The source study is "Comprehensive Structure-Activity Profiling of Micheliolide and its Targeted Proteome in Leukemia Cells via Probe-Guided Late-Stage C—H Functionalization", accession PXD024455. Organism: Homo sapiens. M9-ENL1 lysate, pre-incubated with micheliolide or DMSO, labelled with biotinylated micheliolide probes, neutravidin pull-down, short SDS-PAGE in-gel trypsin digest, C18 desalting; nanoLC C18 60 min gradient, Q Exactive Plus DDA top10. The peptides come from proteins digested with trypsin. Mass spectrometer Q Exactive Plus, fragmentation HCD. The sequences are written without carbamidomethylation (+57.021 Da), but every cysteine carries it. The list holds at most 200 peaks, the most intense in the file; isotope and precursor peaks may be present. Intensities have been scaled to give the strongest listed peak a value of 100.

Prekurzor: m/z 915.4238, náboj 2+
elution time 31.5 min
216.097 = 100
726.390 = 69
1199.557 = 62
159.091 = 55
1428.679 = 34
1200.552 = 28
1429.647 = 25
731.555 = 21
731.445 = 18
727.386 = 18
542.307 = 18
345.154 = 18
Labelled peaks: 216.097 is b(2), 726.390 is y(7), 1199.557 is y(12), 159.091 is W immonium, 1428.679 is y(15), 1200.552 is y(12) iso1, 542.307 is y(5), 345.154 is WGT internal
Candidate: SQWGTAGSAEEPSPQAAR
Estimated confidence: 90%
Mods: none; Elemental formula: C76H116N24O29; Precursor mass error: -0.5 ppm; Matched intensity: 82%; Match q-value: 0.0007; Source protein: Suppressor of cytokine signaling 2 (SOCS2, O14508); Taxon: Homo sapiens; Stretches of unproven order: S1-Q2, G4-A6, G7-E11, P12-S13, P14-R18